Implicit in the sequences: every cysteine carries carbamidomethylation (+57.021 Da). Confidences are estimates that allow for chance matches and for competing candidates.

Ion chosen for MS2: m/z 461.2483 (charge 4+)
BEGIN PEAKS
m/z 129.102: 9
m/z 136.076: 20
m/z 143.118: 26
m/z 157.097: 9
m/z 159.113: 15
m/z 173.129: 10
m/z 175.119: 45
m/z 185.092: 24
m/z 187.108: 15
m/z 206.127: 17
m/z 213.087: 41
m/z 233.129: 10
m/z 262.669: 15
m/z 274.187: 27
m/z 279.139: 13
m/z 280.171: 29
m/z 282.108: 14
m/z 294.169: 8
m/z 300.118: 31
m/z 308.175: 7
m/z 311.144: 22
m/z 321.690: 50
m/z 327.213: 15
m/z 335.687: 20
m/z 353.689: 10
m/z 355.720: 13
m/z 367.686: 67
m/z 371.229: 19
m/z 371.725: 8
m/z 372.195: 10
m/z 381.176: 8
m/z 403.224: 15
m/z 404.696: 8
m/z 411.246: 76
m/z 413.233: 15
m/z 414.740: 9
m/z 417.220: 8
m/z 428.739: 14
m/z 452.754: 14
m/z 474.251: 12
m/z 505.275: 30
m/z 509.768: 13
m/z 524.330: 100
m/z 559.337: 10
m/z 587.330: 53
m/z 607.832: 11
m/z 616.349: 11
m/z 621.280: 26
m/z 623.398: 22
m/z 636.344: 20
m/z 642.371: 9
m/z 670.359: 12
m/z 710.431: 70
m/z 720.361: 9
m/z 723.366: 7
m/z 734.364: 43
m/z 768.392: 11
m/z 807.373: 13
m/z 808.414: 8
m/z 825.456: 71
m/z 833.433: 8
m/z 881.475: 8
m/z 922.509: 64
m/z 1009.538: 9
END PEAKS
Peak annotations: 175.119 [y(1) +R] | 274.187 [y(2) +V] | 411.246 [y(3) +H] | 206.127 [y(3)++] | 524.330 [y(4) +L] | 262.669 [y(4)++] | 623.398 [y(5) +V] | 710.431 [y(6) +S] | 355.720 [y(6)++] | 825.456 [y(7) +D] | 413.233 [y(7)++] | 922.509 [y(8) +P] | 308.175 [y(8)+++] | 1009.538 [y(9) +S] | 505.275 [y(9)++] | 327.213 [b(3) +LGR] | 587.330 [b(5) +PY] | 294.169 [b(5)++] | 734.364 [b(6) +M[+15.9949]] | 367.686 [b(6)++] | 833.433 [b(7) +V] | 417.220 [b(7)++] | 452.754 [y(8)-H2O++] | 143.118 [a(2)] | 559.337 [a(5)] | 157.097 [internal SP-CO] | 159.113 [internal VS-CO] | 185.092 [internal SP] | 187.108 [internal VS] | 213.087 [internal PD] | 282.108 [internal SPD-H2O] | 300.118 [internal SPD] | 136.076 [immonium Y]
Top hit: LGRPYM[+15.9949]VSPDSVLHVR, confident, 99%
Modifications: oxidation on M6
Elemental formula: C81H132N24O23S
Mass error: +1.2 ppm
Matched intensity: 70%
Bond coverage: 12 of 15
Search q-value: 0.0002
Measured neutral mass: 1840.964 Da
Order not fixed by the main ion series: L1-R3, P4-Y5

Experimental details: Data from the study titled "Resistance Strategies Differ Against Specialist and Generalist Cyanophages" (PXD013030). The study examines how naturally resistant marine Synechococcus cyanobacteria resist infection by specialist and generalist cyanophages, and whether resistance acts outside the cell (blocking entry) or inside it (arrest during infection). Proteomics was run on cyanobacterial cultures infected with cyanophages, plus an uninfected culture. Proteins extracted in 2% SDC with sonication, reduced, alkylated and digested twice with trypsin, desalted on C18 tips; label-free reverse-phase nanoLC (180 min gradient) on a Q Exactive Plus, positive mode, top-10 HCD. Digested with trypsin. Fragmentation was done with HCD.